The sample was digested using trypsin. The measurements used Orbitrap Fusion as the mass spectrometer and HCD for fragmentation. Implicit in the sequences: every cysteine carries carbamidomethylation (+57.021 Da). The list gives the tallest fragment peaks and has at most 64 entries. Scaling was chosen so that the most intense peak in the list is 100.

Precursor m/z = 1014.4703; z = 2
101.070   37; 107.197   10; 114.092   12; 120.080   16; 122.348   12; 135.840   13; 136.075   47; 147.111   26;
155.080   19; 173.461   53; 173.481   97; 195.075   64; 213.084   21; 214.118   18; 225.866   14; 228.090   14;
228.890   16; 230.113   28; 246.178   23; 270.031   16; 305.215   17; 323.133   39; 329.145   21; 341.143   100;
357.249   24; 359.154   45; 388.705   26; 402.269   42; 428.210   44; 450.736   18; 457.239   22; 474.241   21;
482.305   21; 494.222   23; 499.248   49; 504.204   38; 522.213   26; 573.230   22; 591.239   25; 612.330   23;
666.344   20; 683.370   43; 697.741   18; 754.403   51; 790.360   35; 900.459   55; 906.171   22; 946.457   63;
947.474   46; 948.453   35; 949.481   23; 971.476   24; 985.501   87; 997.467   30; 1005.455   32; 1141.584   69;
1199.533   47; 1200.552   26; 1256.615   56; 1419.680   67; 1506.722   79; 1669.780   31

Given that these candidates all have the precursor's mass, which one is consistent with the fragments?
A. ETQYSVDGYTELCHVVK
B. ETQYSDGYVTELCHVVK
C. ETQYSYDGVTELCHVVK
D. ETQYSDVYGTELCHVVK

Answer: C (ETQYSYDGVTELCHVVK).

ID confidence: high
Peak labels:
Q immonium	101.070
Y immonium	136.075
y1	147.111
b2-H2O	213.084
y2	246.178
b3-H2O	341.143
b3	359.154
y4	482.305
a4	494.222
b4-H2O	504.204
b4	522.213
b5-H2O	591.239
y8	985.501
parent-H2O^2+	1005.455
y10	1141.584
y11	1256.615
y12	1419.680
y13	1506.722
y14	1669.780